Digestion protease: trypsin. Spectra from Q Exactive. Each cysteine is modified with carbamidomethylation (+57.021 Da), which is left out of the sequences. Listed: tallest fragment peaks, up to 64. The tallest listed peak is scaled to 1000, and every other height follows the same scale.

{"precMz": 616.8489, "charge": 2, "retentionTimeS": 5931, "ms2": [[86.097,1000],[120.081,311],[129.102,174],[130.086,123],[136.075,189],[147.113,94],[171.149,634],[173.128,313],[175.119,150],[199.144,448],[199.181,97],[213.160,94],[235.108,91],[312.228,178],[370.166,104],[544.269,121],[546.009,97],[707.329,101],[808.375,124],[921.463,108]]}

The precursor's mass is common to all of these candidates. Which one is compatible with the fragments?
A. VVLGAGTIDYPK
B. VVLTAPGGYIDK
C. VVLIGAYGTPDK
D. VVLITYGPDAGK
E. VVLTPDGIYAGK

Candidate D. Matching b and y ions: 4 for A, 4 for B, 5 for C, 7 for D and 4 for E.

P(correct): 99%
Peak assignments:
y1 +K	147.113
y6	544.269
y7 +Y	707.329
y8 +T	808.375
y9 +I	921.463
b2 +VV	199.144
b3 +L	312.228
y1-H2O	129.102
y1-NH3	130.086
a2	171.149
int. VL	213.160
imm L/I	86.097
imm Y	136.075